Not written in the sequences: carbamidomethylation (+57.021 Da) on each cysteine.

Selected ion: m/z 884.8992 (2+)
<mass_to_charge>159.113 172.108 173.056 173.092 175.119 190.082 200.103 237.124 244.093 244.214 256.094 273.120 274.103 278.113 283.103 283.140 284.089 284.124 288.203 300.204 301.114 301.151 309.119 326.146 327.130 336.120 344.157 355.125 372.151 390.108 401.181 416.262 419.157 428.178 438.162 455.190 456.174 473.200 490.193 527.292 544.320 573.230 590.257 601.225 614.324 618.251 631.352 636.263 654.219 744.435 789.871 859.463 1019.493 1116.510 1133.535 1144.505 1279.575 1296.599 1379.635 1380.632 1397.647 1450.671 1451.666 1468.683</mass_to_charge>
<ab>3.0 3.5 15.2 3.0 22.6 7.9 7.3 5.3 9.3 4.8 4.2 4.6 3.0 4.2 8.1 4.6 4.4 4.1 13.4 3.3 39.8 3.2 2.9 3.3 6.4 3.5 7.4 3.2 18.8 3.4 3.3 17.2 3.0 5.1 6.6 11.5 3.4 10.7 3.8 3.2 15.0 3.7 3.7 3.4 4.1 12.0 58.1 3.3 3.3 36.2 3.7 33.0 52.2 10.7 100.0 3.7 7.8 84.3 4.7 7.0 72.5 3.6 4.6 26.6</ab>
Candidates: {"GDQATYNCDISQQLR": 0.99}
Modified residues: only the fixed ones
Precursor mass error: -0.4 ppm
Matched intensity: 89%
Bond coverage: 13 of 14
Protein: Acid phosphatase, putative (EHI_146950, C4M8S6)
Species: Entamoeba histolytica
Measured neutral mass: 1767.784 Da
Order not shown by the fragments: G1-D2
What each peak is: 172.11 int. QA-CO, 173.06 b2, 173.09 int. AT, 175.12 y1, 200.10 int. QA, 244.09 int. DQ, 273.12 a3, 278.11 int. YN, 283.10 b3-H2O, 283.14 int. QAT-H2O, 284.09 b3-NH3, 288.20 y2, 301.11 b3, 301.15 int. QAT, 344.16 a4, 355.13 b4-NH3, 372.15 b4, 390.11 int. NCD, 416.26 y3, 455.19 b5-H2O, 456.17 b5-NH3, 473.20 b5, 527.29 y4-NH3, 544.32 y4, 614.32 y5-NH3, 618.25 b6-H2O, 631.35 y5, 636.26 b6, 744.44 y6, 789.87 y13-H2O++, 859.46 y7, 1019.49 y8, 1116.51 y9-NH3, 1133.54 y9, 1279.58 y10-NH3, 1296.60 y10, 1379.64 y11-H2O, 1380.63 y11-NH3, 1397.65 y11, 1450.67 y12-H2O, 1451.67 y12-NH3, 1468.68 y12

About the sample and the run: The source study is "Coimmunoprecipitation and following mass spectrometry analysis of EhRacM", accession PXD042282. Organism(s): Entamoeba histolytica HM-1:IMSS. The sample: strain: HM-1:IMSS; material: trophozoites; genotype: empty vector (pEhEx-HA mock); treatment: DSP crosslinking; medium: BIS medium; extract: anti-HA co-immunoprecipitation eluate. Peptides were generated by digestion with trypsin. Run on Orbitrap Fusion Lumos.